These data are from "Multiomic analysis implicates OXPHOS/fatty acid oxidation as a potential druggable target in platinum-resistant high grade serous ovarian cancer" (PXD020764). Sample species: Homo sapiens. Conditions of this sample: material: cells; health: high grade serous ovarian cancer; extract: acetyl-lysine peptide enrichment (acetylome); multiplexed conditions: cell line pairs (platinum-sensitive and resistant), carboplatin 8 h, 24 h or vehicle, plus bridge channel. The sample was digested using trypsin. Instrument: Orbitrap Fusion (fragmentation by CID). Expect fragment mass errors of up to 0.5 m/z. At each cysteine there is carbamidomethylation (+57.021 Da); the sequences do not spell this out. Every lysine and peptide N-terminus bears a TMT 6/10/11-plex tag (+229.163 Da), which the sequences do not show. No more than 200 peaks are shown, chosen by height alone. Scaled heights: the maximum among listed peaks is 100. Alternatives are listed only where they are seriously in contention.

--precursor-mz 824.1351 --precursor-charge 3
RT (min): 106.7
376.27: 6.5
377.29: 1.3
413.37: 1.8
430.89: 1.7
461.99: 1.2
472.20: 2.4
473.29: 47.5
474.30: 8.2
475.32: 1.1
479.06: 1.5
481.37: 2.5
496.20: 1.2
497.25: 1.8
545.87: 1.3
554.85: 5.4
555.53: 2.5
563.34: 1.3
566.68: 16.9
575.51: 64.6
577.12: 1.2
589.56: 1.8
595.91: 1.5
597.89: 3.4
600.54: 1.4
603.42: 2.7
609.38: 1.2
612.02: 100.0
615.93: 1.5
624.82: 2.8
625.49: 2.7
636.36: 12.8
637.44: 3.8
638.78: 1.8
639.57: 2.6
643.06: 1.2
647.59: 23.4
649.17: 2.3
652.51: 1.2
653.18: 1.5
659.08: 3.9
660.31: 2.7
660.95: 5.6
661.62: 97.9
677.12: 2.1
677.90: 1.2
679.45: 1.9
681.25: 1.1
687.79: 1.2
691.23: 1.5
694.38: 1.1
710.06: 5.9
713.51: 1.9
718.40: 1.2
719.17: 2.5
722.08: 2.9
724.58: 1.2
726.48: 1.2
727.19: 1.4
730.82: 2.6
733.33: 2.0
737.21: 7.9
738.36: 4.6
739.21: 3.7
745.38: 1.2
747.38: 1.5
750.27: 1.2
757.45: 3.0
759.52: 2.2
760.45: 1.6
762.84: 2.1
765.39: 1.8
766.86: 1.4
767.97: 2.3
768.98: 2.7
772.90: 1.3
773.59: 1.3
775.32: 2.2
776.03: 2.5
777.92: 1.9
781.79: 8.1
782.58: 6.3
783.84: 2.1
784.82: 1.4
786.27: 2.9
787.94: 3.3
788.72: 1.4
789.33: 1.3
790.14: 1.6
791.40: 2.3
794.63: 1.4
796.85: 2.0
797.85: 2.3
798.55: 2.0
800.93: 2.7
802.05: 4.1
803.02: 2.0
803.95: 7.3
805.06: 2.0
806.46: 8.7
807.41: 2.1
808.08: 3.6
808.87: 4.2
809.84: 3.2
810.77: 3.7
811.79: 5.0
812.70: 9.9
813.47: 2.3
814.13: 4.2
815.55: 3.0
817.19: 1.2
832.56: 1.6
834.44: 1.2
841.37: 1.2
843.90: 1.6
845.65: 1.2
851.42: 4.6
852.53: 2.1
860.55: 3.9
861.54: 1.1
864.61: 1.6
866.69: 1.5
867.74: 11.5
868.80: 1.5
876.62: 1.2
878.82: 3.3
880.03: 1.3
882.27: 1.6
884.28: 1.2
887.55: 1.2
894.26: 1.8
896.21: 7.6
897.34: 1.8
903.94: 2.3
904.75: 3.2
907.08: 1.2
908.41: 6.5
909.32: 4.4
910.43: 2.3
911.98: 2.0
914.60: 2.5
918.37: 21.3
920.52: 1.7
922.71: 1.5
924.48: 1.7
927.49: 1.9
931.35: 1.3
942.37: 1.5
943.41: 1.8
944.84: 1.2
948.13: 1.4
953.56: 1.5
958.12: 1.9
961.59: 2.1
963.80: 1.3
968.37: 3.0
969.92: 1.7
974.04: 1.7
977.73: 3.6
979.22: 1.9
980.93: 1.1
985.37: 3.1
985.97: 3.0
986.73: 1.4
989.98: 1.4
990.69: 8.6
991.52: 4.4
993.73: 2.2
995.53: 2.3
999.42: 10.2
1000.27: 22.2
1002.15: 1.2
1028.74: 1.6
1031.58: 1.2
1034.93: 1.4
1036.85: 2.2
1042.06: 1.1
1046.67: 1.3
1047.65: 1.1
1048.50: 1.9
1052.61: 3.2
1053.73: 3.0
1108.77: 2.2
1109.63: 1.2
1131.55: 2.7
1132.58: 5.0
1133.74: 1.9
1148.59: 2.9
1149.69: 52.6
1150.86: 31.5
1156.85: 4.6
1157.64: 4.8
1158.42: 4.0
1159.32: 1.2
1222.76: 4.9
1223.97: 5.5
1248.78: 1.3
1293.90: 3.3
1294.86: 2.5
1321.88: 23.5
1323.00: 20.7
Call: RTLLFTFNVPGSGNTYPK
Posterior probability: 99%
Other contenders: none
PTMs: only the fixed ones
Precursor mass error: +2.0 ppm
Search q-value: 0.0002
Taxon: Homo sapiens
Precursor neutral mass: 2469.383 Da
Stretches of unproven order: R1-F5
Annotated peaks: y1 at 376.27, y2 at 473.29, y3 at 636.36, y5 at 851.42, y6 at 908.41, y7 at 995.53, y8 at 1052.61, y9 at 1149.69, y9(2+) at 575.51, b5 at 860.55, b6 at 961.59, b7 at 1108.77, b8 at 1222.76, b8(2+) at 612.02, b9 at 1321.88, b9(2+) at 661.62, b12(2+) at 781.79, b14(2+) at 867.74, b15(2+) at 918.37, b16(2+) at 999.42, b16-H2O(2+) at 990.69, y9-H2O(2+) or y9-NH3(2+) at 566.68, y1 isotope at 377.29, y2 isotope at 474.30, y3 isotope at 637.44, y5 isotope at 852.53, b5 isotope at 861.54, y6 isotope at 909.32, b7 isotope at 1109.63, y9 isotope at 1150.86, b9 isotope at 1323.00